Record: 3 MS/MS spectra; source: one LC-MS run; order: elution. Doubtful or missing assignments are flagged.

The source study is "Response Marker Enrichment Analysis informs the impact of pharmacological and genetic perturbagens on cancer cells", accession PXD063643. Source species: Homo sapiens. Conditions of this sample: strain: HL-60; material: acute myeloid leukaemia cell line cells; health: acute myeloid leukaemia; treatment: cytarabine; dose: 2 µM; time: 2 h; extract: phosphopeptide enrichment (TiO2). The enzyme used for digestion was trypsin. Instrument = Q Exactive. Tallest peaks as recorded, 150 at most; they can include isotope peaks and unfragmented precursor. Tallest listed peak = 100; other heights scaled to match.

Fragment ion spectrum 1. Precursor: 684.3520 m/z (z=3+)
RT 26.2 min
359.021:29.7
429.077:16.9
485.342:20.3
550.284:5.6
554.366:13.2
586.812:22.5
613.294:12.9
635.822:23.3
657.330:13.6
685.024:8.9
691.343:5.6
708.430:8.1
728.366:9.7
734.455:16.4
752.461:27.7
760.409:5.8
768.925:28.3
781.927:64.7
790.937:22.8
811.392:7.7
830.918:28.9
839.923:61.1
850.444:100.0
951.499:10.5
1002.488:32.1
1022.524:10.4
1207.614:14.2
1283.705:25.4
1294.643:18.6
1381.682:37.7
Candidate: AVTTPTVSSGQATPTS[Phospho]PIKK
Est. probability: 85%
Could also be: none close
Peak assignments:
* 850.44 = y7
* 839.92 = y16++
* 1381.68 = y13
* 830.92 = y16-H2O++
* 752.46 = y7-H3PO4
* 1283.71 = y13-H3PO4
* 790.94 = y16-H3PO4++
* 485.34 = y4
* 1294.64 = y12
* 1207.61 = y11
* 554.37 = y5-H3PO4
* 951.50 = y8
* 1022.52 = y9
* 691.34 = y13++

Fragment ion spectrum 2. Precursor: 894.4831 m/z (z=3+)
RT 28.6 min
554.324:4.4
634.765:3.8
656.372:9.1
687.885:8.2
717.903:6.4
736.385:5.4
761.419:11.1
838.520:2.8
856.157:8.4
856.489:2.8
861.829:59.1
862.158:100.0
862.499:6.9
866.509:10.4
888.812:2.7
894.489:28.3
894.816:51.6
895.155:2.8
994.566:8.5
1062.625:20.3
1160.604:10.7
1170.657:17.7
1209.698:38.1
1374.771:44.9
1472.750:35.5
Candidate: RELEKPIQSKPQSPVIQAAAVS[Phospho]PK
Est. probability: 90%
Could also be: none close
Peak assignments:
* 862.16 = parent-H3PO4+++ isotope
* 861.83 = parent-H3PO4+++
* 894.82 = parent+++ isotope
* 1374.77 = y14-H3PO4
* 1209.70 = b10
* 1472.75 = y14
* 894.49 = parent+++
* 1062.63 = y11-H3PO4
* 1170.66 = b22-H3PO4++
* 761.42 = b13++
* 1160.60 = y11
* 866.51 = b7
* 656.37 = b5
* 994.57 = b8
* 687.89 = y14-H3PO4++
* 862.50 = parent-H3PO4+++ 2nd isotope
* 717.90 = b12++
* 554.32 = y6-H3PO4
* 895.16 = parent+++ 2nd isotope
* 888.81 = parent-NH3+++

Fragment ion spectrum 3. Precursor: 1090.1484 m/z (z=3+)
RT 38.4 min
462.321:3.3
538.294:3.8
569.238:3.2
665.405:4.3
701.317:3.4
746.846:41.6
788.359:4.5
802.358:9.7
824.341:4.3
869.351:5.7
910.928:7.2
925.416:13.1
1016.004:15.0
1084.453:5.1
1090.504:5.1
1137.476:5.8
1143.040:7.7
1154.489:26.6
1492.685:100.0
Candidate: QTNNQNWGS[Phospho]QPIAQQPLQGGDHSGNYGYK isolated at M+1
Est. probability: 50%
Could also be: QT[Phospho]NNQNWGSQPIAQQPLQGGDHSGNYGYK isolated at M+1 5%
Peak assignments, taking the likeliest candidate:
* 1492.69 = y14
* 746.85 = y14++
* 1154.49 = y11
* 925.42 = y8
* 802.36 = y15-NH3++
* 869.35 = b7-NH3
* 788.36 = y7
* 569.24 = b5-NH3